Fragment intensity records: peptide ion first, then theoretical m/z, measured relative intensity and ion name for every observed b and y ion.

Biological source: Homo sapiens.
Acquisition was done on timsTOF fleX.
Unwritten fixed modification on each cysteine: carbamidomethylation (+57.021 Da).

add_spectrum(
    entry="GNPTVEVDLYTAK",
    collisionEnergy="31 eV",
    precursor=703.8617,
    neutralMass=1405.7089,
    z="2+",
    peak_list=[(370.1721, 100, "b_4+"), (469.2405, 9, "b_5+"), (482.2609, 66, "y_4+"), (595.3450, 53, "y_5+"), (598.2831, 71, "b_6+"), (697.3515, 21, "b_7+"), (710.3719, 66, "y_6+"), (809.4404, 44, "y_7+"), (925.4625, 23, "b_9+"), (938.4829, 81, "y_8+"), (1037.5514, 45, "y_9+"), (1138.5990, 33, "y_10+"), (1235.6519, 25, "y_11+")]
)

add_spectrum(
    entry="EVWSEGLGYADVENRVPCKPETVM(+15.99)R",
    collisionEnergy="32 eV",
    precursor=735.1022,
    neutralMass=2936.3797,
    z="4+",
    peak_list=[(415.1976, 71, "b_3+"), (502.2296, 62, "b_4+"), (567.2758, 36, "y_9++"), (688.2937, 67, "b_6+"), (748.3658, 46, "y_6+"), (801.3777, 48, "b_7+"), (816.4033, 43, "y_13++"), (858.3992, 33, "b_8+"), (865.9374, 48, "y_14++"), (958.9695, 47, "y_16++"), (1021.4625, 46, "b_9+"), (1069.0118, 26, "y_18++"), (1125.5540, 54, "y_19++"), (1154.0647, 100, "y_20++"), (1232.6125, 34, "y_10+")]
)

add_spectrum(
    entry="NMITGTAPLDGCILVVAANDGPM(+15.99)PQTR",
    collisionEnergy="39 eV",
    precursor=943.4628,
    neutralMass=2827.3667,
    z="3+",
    peak_list=[(246.0907, 35, "b_2+"), (276.1666, 46, "y_2+"), (359.1747, 24, "b_3+"), (460.2224, 65, "b_4+"), (501.2780, 50, "y_4+"), (516.2324, 46, "y_9++"), (517.2439, 40, "b_5+"), (587.2695, 63, "y_11++"), (618.2916, 20, "b_6+"), (686.3379, 33, "y_13++"), (689.3287, 24, "b_7+"), (745.3661, 44, "y_6+"), (802.3876, 39, "y_7+"), (899.4655, 48, "b_9+"), (917.4146, 45, "y_8+"), (1014.4924, 27, "b_10+"), (1022.0035, 30, "y_19++"), (1031.4575, 100, "y_9+"), (1070.5299, 64, "y_20++"), (1071.5139, 29, "b_11+"), (1102.4946, 22, "y_10+"), (1106.0485, 45, "y_21++"), (1173.5317, 7, "y_11+"), (1185.0830, 64, "y_23++"), (1231.5446, 42, "b_12+"), (1235.6069, 32, "y_24++"), (1272.6001, 50, "y_12+"), (1344.6287, 24, "b_13+"), (1457.7126, 33, "b_14+")]
)

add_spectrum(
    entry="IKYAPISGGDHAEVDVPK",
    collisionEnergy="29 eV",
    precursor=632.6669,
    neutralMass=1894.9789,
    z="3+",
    peak_list=[(405.2496, 36, "b_3+"), (447.7376, 51, "y_8++"), (557.3293, 19, "y_5+"), (605.7886, 65, "y_12++"), (662.3306, 50, "y_13++"), (686.3719, 24, "y_6+"), (710.8570, 49, "y_14++"), (746.3755, 100, "y_15++"), (757.4091, 64, "y_7+"), (777.3834, 47, "b_15++"), (827.9072, 34, "y_16++"), (891.9547, 27, "y_17++"), (894.4680, 35, "y_8+"), (1123.5378, 7, "y_11+"), (1210.5698, 18, "y_12+")]
)

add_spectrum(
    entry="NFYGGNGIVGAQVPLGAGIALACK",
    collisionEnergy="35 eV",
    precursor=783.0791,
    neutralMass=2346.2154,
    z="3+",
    peak_list=[(378.1806, 39, "y_3+"), (425.1819, 25, "b_3+"), (482.2034, 24, "b_4+"), (487.2786, 24, "y_10++"), (491.2646, 4, "y_4+"), (535.8050, 42, "y_11++"), (562.3018, 26, "y_5+"), (585.3392, 31, "y_12++"), (653.2678, 8, "b_6+"), (675.3858, 31, "y_6+"), (710.2892, 36, "b_7+"), (713.3978, 28, "y_15++"), (732.4073, 51, "y_7+"), (762.9319, 37, "y_16++"), (803.4444, 17, "y_8+"), (823.3734, 24, "b_8+"), (860.4659, 16, "y_9+"), (922.4418, 15, "b_9+"), (962.0276, 30, "y_21++"), (973.5499, 28, "y_10+"), (979.4632, 22, "b_10+"), (1043.5593, 15, "y_22++"), (1050.5004, 25, "b_11+"), (1070.6027, 100, "y_11+"), (1169.6711, 9, "y_12+"), (1178.5590, 18, "b_12+"), (1277.6273, 19, "b_13+"), (1524.8567, 10, "y_16+")]
)

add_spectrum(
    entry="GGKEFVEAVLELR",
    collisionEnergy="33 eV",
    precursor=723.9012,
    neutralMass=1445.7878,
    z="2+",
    peak_list=[(288.2030, 64, "y_2+"), (372.1878, 67, "b_4+"), (519.2562, 97, "b_5+"), (618.3246, 63, "b_6+"), (629.3981, 57, "y_5+"), (700.4352, 73, "y_6+"), (747.3672, 48, "b_7+"), (818.4043, 43, "b_8+"), (829.4778, 57, "y_7+"), (917.4727, 100, "b_9+"), (928.5462, 12, "y_8+"), (1075.6146, 43, "y_9+")]
)

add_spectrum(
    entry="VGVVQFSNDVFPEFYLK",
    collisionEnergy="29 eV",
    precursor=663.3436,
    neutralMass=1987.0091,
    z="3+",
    peak_list=[(260.1969, 60, "y_2+"), (570.3286, 26, "y_4+"), (630.3610, 39, "b_6+"), (796.4240, 52, "y_6+"), (943.4924, 100, "y_7+"), (946.4629, 38, "b_9+"), (1045.5312, 37, "b_10+")]
)

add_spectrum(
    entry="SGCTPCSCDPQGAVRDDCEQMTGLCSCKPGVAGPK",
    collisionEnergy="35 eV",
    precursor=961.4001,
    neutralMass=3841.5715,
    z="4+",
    peak_list=[(406.1391, 100, "b_4+"), (503.1919, 18, "b_5+"), (625.3668, 51, "y_7+"), (845.9073, 16, "y_16++"), (910.2852, 74, "b_8+")]
)

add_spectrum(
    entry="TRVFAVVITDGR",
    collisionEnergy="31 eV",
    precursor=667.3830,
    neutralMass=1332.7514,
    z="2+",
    peak_list=[(232.1404, 100, "y_2+"), (674.3984, 17, "b_6+"), (773.4669, 49, "b_7+"), (830.4730, 42, "y_8+"), (886.5509, 42, "b_8+"), (977.5414, 43, "y_9+"), (1076.6099, 11, "y_10+"), (1102.6255, 42, "b_10+")]
)

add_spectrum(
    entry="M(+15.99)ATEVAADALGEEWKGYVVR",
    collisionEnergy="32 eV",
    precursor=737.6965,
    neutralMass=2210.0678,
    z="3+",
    peak_list=[(219.0798, 66, "b_2+"), (320.1275, 31, "b_3+"), (373.2558, 47, "y_3+"), (449.1701, 56, "b_4+"), (518.7823, 85, "y_8++"), (548.2385, 94, "b_5+"), (593.3406, 29, "y_5+"), (690.3127, 55, "b_7+"), (703.8750, 36, "y_12++"), (721.4355, 47, "y_6+"), (761.3884, 99, "y_13++"), (796.9070, 77, "y_14++"), (805.3397, 48, "b_8+"), (832.4255, 95, "y_15++"), (876.3768, 29, "b_9+"), (881.9598, 95, "y_16++"), (907.5148, 37, "y_7+"), (946.4811, 100, "y_17++"), (997.0049, 93, "y_18++"), (1032.5234, 65, "y_19++"), (1036.5575, 61, "y_8+"), (1165.6000, 24, "y_9+"), (1222.6215, 21, "y_10+"), (1406.7427, 46, "y_12+")]
)

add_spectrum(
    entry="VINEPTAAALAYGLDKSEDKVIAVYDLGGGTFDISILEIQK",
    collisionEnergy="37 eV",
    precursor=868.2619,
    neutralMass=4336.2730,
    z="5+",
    peak_list=[(388.2554, 10, "y_3+"), (456.2453, 23, "b_4+"), (517.2980, 25, "y_4+"), (630.3821, 45, "y_5+"), (653.8663, 10, "y_11++"), (710.8878, 31, "y_13++"), (725.3828, 10, "b_7+"), (743.4662, 35, "y_6+"), (830.4982, 100, "y_7+"), (853.4540, 23, "y_16++"), (867.4570, 35, "b_9+"), (922.4755, 43, "b_18++"), (943.5823, 11, "y_8+"), (980.5411, 5, "b_10+"), (1058.6093, 24, "y_9+"), (1076.5804, 4, "y_20++"), (1205.6776, 36, "y_10+"), (1419.7604, 19, "y_26++"), (1420.7682, 5, "y_13+")]
)